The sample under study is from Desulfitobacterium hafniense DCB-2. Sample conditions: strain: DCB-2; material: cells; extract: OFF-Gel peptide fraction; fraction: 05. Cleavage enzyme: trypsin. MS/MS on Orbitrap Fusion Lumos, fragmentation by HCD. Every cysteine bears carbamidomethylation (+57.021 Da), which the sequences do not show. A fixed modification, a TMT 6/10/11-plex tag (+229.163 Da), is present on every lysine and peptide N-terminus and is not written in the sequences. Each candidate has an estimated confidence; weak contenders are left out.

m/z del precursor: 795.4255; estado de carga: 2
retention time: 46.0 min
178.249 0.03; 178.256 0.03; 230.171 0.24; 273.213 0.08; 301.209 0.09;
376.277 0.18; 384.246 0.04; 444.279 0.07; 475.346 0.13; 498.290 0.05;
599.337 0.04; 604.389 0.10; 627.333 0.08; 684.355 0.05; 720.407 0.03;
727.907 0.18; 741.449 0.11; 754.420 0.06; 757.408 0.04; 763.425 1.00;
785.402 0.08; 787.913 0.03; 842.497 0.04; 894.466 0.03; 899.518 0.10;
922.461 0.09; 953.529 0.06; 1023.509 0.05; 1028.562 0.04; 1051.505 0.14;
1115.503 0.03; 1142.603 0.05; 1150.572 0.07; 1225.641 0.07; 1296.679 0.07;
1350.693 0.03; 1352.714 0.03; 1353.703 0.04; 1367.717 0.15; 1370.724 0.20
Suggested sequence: AM[Oxidation]NEGTHEVK - very high, 99%
Molecular formula: C61[13C]8H114N16[15N]2O22S
Calculated mass: 1588.8285 Da
Mass error: +5.0 ppm
Backbone bonds with an ion: 9 of 9
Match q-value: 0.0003
Protein's organism: Desulfitobacterium hafniense
Residues the ladder does not order: none
Peaks accounted for: y1 +K (376.277); y2 +V (475.346); y3 +E (604.389); y4 +H (741.449); y5 +T (842.497); y6 +G (899.518); y7 +E (1028.562); y8 +N (1142.603); b1 +A (301.209); b8 (1115.503); y9-CH4SO (1225.641); b2-CH4SO (384.246); b3-CH4SO (498.290); b4-CH4SO (627.333); b5-CH4SO (684.355); b6-CH4SO (785.402); b7-CH4SO (922.461); b8-CH4SO (1051.505); b9-CH4SO (1150.572); a1 (273.213); prec-CH4SO++ (763.425); whole tag (230.171)